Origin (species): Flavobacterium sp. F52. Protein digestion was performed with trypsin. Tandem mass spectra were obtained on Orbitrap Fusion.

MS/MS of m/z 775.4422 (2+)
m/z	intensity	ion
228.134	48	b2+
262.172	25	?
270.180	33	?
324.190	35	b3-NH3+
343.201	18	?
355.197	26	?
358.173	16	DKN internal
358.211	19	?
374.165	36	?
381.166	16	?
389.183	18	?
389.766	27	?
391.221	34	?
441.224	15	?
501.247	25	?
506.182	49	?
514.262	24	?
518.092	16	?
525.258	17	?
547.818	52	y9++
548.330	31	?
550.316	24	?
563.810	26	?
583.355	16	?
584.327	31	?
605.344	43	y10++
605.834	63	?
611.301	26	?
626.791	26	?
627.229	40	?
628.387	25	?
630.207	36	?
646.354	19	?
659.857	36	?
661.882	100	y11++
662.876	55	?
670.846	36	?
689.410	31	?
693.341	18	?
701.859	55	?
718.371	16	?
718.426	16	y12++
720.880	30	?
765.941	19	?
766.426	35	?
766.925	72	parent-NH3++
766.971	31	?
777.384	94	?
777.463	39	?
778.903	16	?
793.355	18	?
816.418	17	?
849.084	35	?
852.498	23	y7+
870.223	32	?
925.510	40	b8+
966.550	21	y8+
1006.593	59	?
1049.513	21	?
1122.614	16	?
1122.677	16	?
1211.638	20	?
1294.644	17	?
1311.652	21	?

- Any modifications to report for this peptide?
  None.

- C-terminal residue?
  Arginine, R.

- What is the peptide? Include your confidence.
  1) NLIDKNNISHLIR (99%)

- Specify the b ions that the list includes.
  b2 and b8.

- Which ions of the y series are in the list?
  y7, y8, y9, y10, y11 and y12.

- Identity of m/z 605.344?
  At m/z 605.344 the ion is y10++, which denotes the last 10 residues (DKNNISHLIR), charge 2+.